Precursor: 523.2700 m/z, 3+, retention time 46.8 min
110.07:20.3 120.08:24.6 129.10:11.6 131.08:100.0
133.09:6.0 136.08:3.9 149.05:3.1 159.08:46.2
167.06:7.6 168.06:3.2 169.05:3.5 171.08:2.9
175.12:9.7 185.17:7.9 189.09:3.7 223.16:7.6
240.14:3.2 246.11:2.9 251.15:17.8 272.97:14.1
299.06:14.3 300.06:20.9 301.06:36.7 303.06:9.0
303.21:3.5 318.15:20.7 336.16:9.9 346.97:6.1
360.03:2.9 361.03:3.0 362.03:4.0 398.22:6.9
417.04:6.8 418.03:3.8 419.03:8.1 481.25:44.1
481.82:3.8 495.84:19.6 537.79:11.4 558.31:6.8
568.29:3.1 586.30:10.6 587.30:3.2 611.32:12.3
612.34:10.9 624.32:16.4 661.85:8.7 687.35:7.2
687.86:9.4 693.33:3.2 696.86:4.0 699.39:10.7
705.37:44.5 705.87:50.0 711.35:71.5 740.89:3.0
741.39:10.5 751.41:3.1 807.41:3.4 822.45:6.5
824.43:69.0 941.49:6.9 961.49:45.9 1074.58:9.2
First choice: SASTFLHLSTNSFR
Posterior probability: 99%
Mods: none; Molecular formula: C69H106N20O22; Theoretical neutral mass: 1566.7791 Da; Error: +5.8 ppm; Taxon: Homo sapiens; Order not fixed by the main ion series: T10-F13
Explained peaks: 110.07 is H immonium | 120.08 is F immonium | 131.08 is a2 | 159.08 is b2 | 171.08 is int(ST-H2O) | 175.12 is y1 | 189.09 is int(ST) | 223.16 is int(LH-CO) | 246.11 is b3 | 251.15 is int(LH) | 318.15 is int(STF-H2O) | 336.16 is int(STF) | 398.22 is int(FLH) | 481.25 is y8 2+ | 537.79 is y9 2+ | 611.32 is y10 2+ | 624.32 is y5 | 661.85 is y11 2+ | 693.33 is y6-H2O | 705.37 is y12 2+ | 705.87 is y12 2+ iso1 | 711.35 is y6 | 740.89 is y13 2+ | 807.41 is y7-NH3 | 824.43 is y7 | 961.49 is y8 | 1074.58 is y9

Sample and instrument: Origin (species): Homo sapiens. Fragmentation technique: HCD.